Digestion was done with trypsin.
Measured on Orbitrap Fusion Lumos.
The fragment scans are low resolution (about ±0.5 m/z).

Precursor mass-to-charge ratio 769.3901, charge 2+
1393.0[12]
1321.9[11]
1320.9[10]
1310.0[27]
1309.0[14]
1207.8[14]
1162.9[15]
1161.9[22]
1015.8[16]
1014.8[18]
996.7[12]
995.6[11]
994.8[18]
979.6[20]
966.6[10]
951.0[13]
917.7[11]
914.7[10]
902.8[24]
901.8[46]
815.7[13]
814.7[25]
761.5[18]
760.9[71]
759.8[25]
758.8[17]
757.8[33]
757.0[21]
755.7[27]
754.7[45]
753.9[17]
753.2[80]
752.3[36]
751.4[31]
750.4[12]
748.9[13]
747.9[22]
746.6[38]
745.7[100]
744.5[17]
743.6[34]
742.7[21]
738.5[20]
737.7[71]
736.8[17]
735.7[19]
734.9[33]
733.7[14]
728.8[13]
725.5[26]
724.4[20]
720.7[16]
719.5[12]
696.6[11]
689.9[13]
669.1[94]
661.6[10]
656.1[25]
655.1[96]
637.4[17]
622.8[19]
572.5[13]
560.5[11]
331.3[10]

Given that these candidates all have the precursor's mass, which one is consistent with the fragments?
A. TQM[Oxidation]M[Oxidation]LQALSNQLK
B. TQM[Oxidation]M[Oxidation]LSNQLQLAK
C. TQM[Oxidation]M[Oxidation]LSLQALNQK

Answer: B (TQM[Oxidation]M[Oxidation]LSNQLQLAK).

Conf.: firm, 99%
What each peak is:
| m/z | ion |
|---|---|
| 655.1 | y(11) 2+ |
| 760.9 | prec-H2O 2+ |
| 901.8 | y(8) |
| 814.7 | y(7) |
| 902.8 | y(8) iso1 |
| 1161.9 | y(10) |
| 724.4 | b(6) |
| 1014.8 | y(9) |
| 637.4 | b(5) |
| 1162.9 | y(10) iso1 |
| 1309.0 | y(11) |
| 1207.8 | b(10) |
| 572.5 | y(5) |
| 815.7 | y(7) iso1 |
| 996.7 | y(9)-H2O |
| 966.6 | b(8) |
| 331.3 | y(3) |
| 1320.9 | b(11) |